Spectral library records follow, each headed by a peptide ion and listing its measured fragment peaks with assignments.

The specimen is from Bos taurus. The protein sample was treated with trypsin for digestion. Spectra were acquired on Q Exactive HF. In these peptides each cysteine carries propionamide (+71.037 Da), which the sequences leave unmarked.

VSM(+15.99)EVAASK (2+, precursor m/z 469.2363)
70.0651[2]|72.0811[100] [immonium V]|84.0447[3] [immonium E-H2O]|84.0809[8] [immonium K-NH3]|
86.0968[4]|102.0552[3] [immonium E]|129.1024[10] [y1-H2O]|130.0860[4] [y1-NH3]|
147.1121[9] [y1]|154.0497[5]|159.1124[21] [a2]|171.0763[3]|
175.1189[3]|187.1070[17] [b2]|212.9551[3]|212.9780[2]|
216.1343[2] [y2-H2O]|218.0468[3]|234.1433[9] [y2]|235.0741[8] [internal SM(+15.99)]|
277.0859[4] [internal M(+15.99)E]|305.1812[6] [y3]|344.1868[9]|364.1163[3] [internal SM(+15.99)E]|
376.1708[6]|376.2196[11] [y4]|376.6867[2]|378.6946[4]|
387.7008[12] [y8-CH4SO++]|419.7001[18] [y8++]|428.2303[2]|437.2363[5] [p-CH4SO++]|
463.1861[3] [b4]|475.2863[11] [y5]|586.3164[4] [y6-H2O]|604.3280[26] [y6]|
687.3657[6] [y7-CH4SO]|751.3640[10] [y7]|774.3963[8] [y8-CH4SO]|838.3915[13] [y8]
Probability: 99%

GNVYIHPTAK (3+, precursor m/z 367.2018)
84.0813[32] [immonium K-NH3]|86.0969[95] [immonium L/I]|87.0557[19] [immonium N]|110.0715[43] [immonium H]|
127.0503[42]|129.1023[41] [y1-H2O]|130.0864[18] [y1-NH3]|136.0757[86] [immonium Y]|
145.0606[19]|147.1129[30] [y1]|155.0447[30] [b2-NH3]|166.0616[21]|
169.0974[15]|171.1492[27]|172.0715[63] [b2]|208.6284[12] [y4++]|
212.9642[14]|218.1499[16] [y2]|226.1190[71]|232.1407[25]|
234.1240[18]|235.1191[15] [internal HP]|235.1447[17]|249.1595[26]|
251.1503[53] [internal IH]|259.1049[14]|277.1590[45] [y5++]|333.7002[29] [y6++]|
345.2256[32]|389.1826[29]|398.2440[20] [y4-H2O]|414.2139[12] [internal YIH]|
415.2321[22] [y7++]|416.2506[100] [y4]|476.2678[24]|535.2991[17] [y5-H2O]|
553.3093[30] [y5]|590.3070[19]|630.3015[12]|666.3947[17] [y6]
Probability: 99%

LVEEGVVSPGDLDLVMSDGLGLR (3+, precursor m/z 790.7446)
175.1183[11] [y1]|185.1642[11] [a2]|201.1233[5] [internal VE-CO]|213.1590[12] [b2]|
229.1170[6] [internal VE]|270.1072[11] [internal PGD]|286.1396[4] [internal EGV]|303.5635[7]|
342.2023[5] [b3]|345.2236[15] [y3]|397.1706[5]|415.1786[4] [internal VEEG]|
471.2477[5] [b4]|480.2115[4]|496.2361[4]|498.2171[28] [internal PGDLD]|
515.3295[34] [y5]|528.2666[4] [b5]|585.2462[22]|599.3422[5] [a6]|
611.2991[4] [internal PGDLDL]|627.3314[18] [b6]|630.3495[17] [y6]|684.3176[7]|
696.3558[7]|710.3647[4]|717.3849[49] [y7]|726.4000[14] [b7]|
779.3946[10] [y15++]|795.4285[5] [b8-H2O]|813.4317[11] [b8]|848.4279[100] [y8]|
947.4965[36] [y9]|1060.5740[9] [y10]|1082.5312[5] [b11]|1175.6199[7] [y11]|
1267.6237[4]|1310.6376[9] [b13]|1424.7396[5]|2311.8779[4]
Probability: 99%

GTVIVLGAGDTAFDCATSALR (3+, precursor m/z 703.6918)
147.1130[21]|175.1186[46] [y1]|183.1494[17]|185.1648[26] [internal VI-CO]|
197.1282[25]|213.1598[24] [internal VI]|215.1390[100]|225.1235[18]|
240.1344[78] [b3-H2O]|243.1334[58]|248.1600[15]|258.1450[46] [b3]|
303.5632[16]|343.2342[14] [a4]|359.2388[20] [y3]|371.2318[42] [b4]|
446.2710[33] [y4]|452.2889[21] [b5-H2O]|470.2966[32] [b5]|547.3185[75] [y5]|
566.8301[35]|618.3569[65] [y6]|623.3370[17]|712.3840[25]|
712.8844[30]|768.9273[44]|769.4294[76]|792.4036[70] [y7]|
793.4301[45]|818.9600[30]|868.9764[27]|869.4821[46]|
904.4823[19]|907.4276[85] [y8]|1036.4976[14] [y9-H2O]|1050.5350[35]|
1054.5004[80] [y9]|1125.5234[26] [y10]|1132.6534[15]|1164.6229[20]
Probability: 99%